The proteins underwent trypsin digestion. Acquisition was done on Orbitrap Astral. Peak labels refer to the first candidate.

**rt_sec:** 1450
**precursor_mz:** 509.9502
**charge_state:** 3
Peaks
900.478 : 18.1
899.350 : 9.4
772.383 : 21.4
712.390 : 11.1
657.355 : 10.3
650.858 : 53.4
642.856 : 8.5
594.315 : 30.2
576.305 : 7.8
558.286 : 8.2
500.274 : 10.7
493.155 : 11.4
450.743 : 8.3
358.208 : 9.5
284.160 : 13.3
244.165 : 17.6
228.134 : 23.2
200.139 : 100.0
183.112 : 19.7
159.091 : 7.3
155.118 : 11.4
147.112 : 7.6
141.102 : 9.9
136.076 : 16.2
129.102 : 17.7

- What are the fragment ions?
  147.112 y1 +K, 244.165 y2 +P, 358.208 y3 +N, 558.286 y5 +AE, 657.355 y6 +V, 772.383 y7 +D, 900.478 y8 +K, 450.743 y8²⁺, 500.274 y9²⁺ +V, 594.315 y11²⁺ +ST, 650.858 y12²⁺ +L, 228.134 b2 +NI, 129.102 y1-H2O, 200.139 a2

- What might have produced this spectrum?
  - NILSTVKDVAENPK, 0.99

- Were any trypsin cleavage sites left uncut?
  1, namely after K7.

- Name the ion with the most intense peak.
  The ion observed at m/z 200.139 is a2. It represents the first 2 residues (NI), charge 1+, minus CO.